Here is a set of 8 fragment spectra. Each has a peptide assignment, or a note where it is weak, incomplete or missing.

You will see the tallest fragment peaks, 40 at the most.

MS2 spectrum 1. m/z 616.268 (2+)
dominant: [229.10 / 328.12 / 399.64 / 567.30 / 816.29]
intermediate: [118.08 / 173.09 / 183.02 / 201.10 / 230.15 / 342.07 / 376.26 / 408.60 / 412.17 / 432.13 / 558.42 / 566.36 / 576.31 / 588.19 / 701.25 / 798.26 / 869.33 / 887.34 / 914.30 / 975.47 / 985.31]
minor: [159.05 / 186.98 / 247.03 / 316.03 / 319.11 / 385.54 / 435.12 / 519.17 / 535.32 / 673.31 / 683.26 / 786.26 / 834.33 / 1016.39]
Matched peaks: 118.08 (y1), 229.10 (y2-H2O), 247.03 (y2), 432.13 (b2), 519.17 (b3), 567.30 (prec-H3PO4²⁺), 588.19 (b4-H3PO4), 701.25 (b5-H3PO4), 816.29 (b6-H3PO4), 887.34 (b7-H3PO4), 914.30 (b6), 985.31 (b7), 1016.39 (b8-H3PO4)
Rank 1: [TMT6plex]-SDSS[Phospho]LDAEV (strong, 95%)
Modifications: a TMT 6/10/11-plex tag on the N-terminus and phosphorylation on S4 | Backbone bonds with an ion: 5 of 8 | From protein: Ladinin-1 (LAD1, O00515) | Observed mass: 1230.521 Da

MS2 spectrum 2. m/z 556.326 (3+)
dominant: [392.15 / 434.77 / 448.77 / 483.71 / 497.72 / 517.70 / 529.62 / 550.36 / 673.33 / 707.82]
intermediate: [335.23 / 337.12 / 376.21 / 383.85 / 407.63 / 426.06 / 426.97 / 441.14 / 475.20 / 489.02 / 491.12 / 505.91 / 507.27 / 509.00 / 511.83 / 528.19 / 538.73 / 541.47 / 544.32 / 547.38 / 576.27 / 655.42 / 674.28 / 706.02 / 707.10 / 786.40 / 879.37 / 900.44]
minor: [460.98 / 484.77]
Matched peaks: 335.23 (b4-H3PO4²⁺), 337.12 (y4²⁺), 376.21 (y1), 392.15 (b5-H3PO4²⁺), 441.14 (b5²⁺), 448.77 (b6-H3PO4²⁺), 475.20 (y2), 497.72 (b6²⁺), 550.36 (prec-H2O³⁺), 576.27 (y3), 655.42 (y4-H2O), 673.33 (y4), 674.28 (y4 13C), 786.40 (y5), 900.44 (y6)
Rank 1: [TMT6plex]-TRIS[Phospho]NLPTVK[TMT6plex] (moderate, 75%) / [TMT6plex]-T[Phospho]RISNLPTVK[TMT6plex] (very weak, 20%)
Observed mass: 1665.956 Da

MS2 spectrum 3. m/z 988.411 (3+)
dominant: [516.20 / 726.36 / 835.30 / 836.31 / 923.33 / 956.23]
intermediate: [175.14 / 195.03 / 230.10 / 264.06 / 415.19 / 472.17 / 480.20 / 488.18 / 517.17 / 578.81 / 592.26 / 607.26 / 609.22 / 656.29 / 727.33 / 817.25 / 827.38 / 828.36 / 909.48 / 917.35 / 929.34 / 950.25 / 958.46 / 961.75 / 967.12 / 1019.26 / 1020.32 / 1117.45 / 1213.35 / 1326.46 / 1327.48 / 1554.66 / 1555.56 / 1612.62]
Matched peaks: 175.14 (y1), 415.19 (b2), 480.20 (y4), 488.18 (a3), 516.20 (b3), 517.17 (b3 13C), 578.81 (y10-H3PO4²⁺), 592.26 (y5-NH3), 607.26 (y11-H3PO4²⁺), 609.22 (y5), 656.29 (y11²⁺), 726.36 (b5), 727.33 (b5 13C), 827.38 (b6), 828.36 (b6 13C), 835.30 (y7), 836.31 (y7 13C), 950.25 (y8), 956.23 (prec-H3PO4³⁺), 958.46 (b16-H3PO4²⁺), 1117.45 (y9), 1213.35 (y11-H3PO4), 1554.66 (b13-H3PO4), 1555.56 (b13-H3PO4 13C)
Rank 1: [TMT6plex]-GQTPLTEGS[Phospho]EDLDGHS[Phospho]DPEESFAR (strong, 95%)
Modifications: a TMT 6/10/11-plex tag on the N-terminus, phosphorylation on S9 and phosphorylation on S16 | Backbone bonds with an ion: 11 of 23 | From protein: Reticulophagy regulator 3 (RETREG3, Q86VR2) | Observed mass: 2962.211 Da

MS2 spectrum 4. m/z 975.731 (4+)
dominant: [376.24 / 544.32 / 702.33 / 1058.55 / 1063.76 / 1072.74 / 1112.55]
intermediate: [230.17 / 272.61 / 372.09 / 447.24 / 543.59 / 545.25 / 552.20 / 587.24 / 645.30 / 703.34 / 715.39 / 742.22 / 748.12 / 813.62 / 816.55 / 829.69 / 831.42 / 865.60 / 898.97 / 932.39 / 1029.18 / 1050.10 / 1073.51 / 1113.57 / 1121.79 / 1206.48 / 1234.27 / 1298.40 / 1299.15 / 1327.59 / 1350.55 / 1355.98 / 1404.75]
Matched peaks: 272.61 (y3²⁺), 372.09 (b3-H3PO4²⁺), 376.24 (y1), 447.24 (y2), 544.32 (y3), 545.25 (y3 13C), 552.20 (b6-H3PO4²⁺ or b5²⁺), 587.24 (b1), 645.30 (y4), 702.33 (y5), 703.34 (y5 13C), 748.12 (b17³⁺ or b18-H3PO4³⁺), 816.55 (b11-H3PO4²⁺), 831.42 (y6), 898.97 (b21³⁺), 932.39 (y7), 1029.18 (b16-H3PO4²⁺), 1072.74 (b17-H3PO4²⁺), 1112.55 (b17-H2O²⁺), 1121.79 (b17²⁺), 1206.48 (y10), 1234.27 (b20-H3PO4²⁺), 1299.15 (b21-H3PO4²⁺), 1327.59 (b22-H3PO4²⁺), 1350.55 (y25²⁺), 1355.98 (b23-H3PO4²⁺), 1404.75 (b9-H3PO4 or b23²⁺)
Rank 1: [TMT6plex]-K[TMT6plex]SS[Phospho]FNVSDVARPEAAGSPPEEGGC[Carbamidomethyl]TEGTPAK[TMT6plex] (weak, 50%) / [TMT6plex]-K[TMT6plex]S[Phospho]SFNVSDVARPEAAGSPPEEGGC[Carbamidomethyl]TEGTPAK[TMT6plex] (very weak, 35%) / [TMT6plex]-K[TMT6plex]SSFNVS[Phospho]DVARPEAAGSPPEEGGC[Carbamidomethyl]TEGTPAK[TMT6plex] (very weak, 10%)
From protein: Rho GTPase-activating protein 45 (ARHGAP45, Q92619) | Observed mass: 3898.895 Da

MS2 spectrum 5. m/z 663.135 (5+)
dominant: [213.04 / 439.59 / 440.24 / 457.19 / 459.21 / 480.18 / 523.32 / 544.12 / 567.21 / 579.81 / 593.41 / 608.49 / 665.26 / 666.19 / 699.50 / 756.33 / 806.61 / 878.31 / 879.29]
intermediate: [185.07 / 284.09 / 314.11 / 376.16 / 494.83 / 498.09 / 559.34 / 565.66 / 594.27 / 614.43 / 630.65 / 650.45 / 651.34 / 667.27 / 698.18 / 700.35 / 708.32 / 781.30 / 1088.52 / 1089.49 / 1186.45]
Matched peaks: 284.09 (y5²⁺), 439.59 (y8²⁺), 457.19 (b3-H3PO4), 459.21 (b6²⁺), 480.18 (y4), 494.83 (b7²⁺), 523.32 (b8²⁺), 559.34 (b10-H3PO4²⁺), 567.21 (y5), 579.81 (b9²⁺), 593.41 (y11²⁺), 608.49 (b10²⁺), 665.26 (b11²⁺), 666.19 (y6), 667.27 (y6 13C), 708.32 (b12²⁺), 781.30 (y7), 878.31 (y8), 879.29 (y8 13C), 1088.52 (y10)
Rank 1: [TMT6plex]-ASS[Phospho]PHQAGLGLSLTPSPESPPLPDVSAFSR (moderate, 75%) / [TMT6plex]-AS[Phospho]SPHQAGLGLSLTPSPESPPLPDVSAFSR (very weak, 20%)
From protein: Protein transport protein Sec16B (SEC16B, Q96JE7) | Observed mass: 3310.639 Da

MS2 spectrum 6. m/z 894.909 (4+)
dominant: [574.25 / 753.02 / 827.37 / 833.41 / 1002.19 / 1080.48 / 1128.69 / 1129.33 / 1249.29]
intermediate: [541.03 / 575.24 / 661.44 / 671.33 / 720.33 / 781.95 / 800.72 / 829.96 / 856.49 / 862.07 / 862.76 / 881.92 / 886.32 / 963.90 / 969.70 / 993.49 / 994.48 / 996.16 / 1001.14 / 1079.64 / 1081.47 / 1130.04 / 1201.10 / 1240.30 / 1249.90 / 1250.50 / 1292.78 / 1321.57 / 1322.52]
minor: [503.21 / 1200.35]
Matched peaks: nothing assigned
Rank 1: unidentified
Observed mass: 3575.607 Da

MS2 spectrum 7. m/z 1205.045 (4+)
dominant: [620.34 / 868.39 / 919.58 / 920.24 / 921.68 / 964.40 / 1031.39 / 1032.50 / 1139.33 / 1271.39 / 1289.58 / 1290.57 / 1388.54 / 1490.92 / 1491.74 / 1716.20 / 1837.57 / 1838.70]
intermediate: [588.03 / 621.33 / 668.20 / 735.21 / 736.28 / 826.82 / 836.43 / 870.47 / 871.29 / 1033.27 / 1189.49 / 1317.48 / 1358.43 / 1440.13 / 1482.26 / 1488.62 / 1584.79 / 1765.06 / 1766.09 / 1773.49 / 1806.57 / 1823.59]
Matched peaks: nothing assigned
Rank 1: no reliable match
Observed mass: 4816.151 Da

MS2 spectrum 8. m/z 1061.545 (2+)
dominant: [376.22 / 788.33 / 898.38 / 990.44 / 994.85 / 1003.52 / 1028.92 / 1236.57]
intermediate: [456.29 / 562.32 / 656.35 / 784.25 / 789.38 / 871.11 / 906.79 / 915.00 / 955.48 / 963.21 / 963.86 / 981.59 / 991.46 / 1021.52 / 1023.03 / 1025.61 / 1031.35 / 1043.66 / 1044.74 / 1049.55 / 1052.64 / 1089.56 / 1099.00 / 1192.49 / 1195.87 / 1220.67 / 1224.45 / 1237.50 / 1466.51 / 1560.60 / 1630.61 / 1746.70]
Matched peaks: 376.22 (y1), 456.29 (b2), 562.32 (y3), 656.35 (b4), 784.25 (b6), 788.33 (y5), 789.38 (y5 13C), 898.38 (b7), 955.48 (b8), 1224.45 (y9), 1236.57 (b11-H3PO4), 1237.50 (b11-H3PO4 13C), 1466.51 (y12), 1560.60 (b13), 1746.70 (b15)
Rank 1: [TMT6plex]-IIAEGANGPTT[Phospho]PEADK[TMT6plex] (strong, 90%) / [TMT6plex]-IIAEGANGPT[Phospho]TPEADK[TMT6plex] (very weak, 10%)
Modifications: a TMT 6/10/11-plex tag on the N-terminus, phosphorylation on T11 and a TMT 6/10/11-plex tag on K16 | Backbone bonds with an ion: 8 of 15 | Observed mass: 2121.075 Da

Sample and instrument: The sample was obtained from Homo sapiens. Lysates reduced, alkylated, methanol/chloroform precipitated, LysC/trypsin digested, TMT10plex labelled, pooled; Fe-NTA phosphopeptide enrichment; nanoLC C18 Orbitrap, SPS-MS3 (HCD) and a second HCD-MS2 ion-trap analysis. Tandem mass spectra were obtained on Orbitrap Fusion. MS2 resolution: low (0.5 m/z tolerance).